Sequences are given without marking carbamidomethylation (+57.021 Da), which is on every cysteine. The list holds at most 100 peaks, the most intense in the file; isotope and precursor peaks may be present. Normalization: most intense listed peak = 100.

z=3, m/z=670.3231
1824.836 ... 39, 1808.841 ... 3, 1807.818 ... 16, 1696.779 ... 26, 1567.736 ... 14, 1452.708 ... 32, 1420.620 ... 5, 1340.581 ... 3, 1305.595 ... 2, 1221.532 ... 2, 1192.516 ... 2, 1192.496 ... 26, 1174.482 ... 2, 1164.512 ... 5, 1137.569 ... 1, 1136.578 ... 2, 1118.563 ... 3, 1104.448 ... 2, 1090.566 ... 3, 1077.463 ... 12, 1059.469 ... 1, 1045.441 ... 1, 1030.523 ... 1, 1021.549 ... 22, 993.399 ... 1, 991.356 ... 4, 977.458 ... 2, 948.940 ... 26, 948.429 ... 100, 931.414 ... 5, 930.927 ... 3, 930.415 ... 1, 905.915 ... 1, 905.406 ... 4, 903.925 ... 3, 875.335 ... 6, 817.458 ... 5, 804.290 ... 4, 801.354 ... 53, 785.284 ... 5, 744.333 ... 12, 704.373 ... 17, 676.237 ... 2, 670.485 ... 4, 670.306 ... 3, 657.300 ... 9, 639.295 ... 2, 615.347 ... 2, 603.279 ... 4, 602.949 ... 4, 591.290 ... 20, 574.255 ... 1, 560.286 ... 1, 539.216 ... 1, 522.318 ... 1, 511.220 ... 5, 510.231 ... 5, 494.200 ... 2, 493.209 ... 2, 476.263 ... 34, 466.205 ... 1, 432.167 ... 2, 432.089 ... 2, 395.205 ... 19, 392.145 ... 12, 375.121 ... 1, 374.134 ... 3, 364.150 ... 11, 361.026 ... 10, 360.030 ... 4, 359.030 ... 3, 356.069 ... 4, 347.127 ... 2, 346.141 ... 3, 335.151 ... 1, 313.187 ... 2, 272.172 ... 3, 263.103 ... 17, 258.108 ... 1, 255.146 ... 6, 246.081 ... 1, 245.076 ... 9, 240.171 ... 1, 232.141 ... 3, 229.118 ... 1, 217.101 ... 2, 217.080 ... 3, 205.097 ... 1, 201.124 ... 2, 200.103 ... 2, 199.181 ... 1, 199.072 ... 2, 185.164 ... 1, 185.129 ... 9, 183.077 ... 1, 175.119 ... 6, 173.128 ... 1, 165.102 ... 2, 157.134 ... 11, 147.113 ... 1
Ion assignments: 175.119: y1 +R; 272.172: y2 +P; 476.263: y4 +GF; 591.290: y5 +D; 704.373: y6 +L; 817.458: y7 +L; 1021.549: y9 +GF; 1136.578: y10 +N(deam); 1452.708: y12 +CR; 1567.736: y13 +D; 1696.779: y14 +E; 1824.836: y15 +Q; 185.129: b2 +IA; 313.187: b3 +Q; 1045.441: b9; 1192.516: b10 +F; 1305.595: b11 +L; 255.146: y2-NH3; 1118.563: y10-H2O; 1807.818: y15-NH3; 903.925: y15-H2O^2+; 157.134: a2; 1164.512: a10; 200.103: internal AQ; 201.124: internal LD-CO; 205.097: internal GF; 217.080: internal ED-CO; 229.118: internal LD; 245.076: internal ED; 258.108: internal QE; 432.167: internal DCR; 246.081: internal ED iso1
Peptide call: IAQEDCRN(deam)GFLLDGFPR
Match confidence: 99%
PTMs: deamidation on N8; Chemical formula: C87H133N25O28S; Intensity explained: 41%; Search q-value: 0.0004; Species: Enterobacter cloacae; Order not shown by the fragments: I1-A2, C6-R7, G14-F15

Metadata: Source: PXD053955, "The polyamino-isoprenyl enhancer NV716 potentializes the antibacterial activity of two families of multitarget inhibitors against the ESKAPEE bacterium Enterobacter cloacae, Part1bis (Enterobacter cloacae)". The origin of the sample is Enterobacter cloacae. Sample details: strain: ATCC 23355; material: cell lysate; extract: streptavidin enrichment of click-labelled proteins. Proteolytic enzyme: trypsin. Which instrument? Q Exactive Plus. Processing: isotope clusters collapsed and converted to charge 1; other peaks left as measured.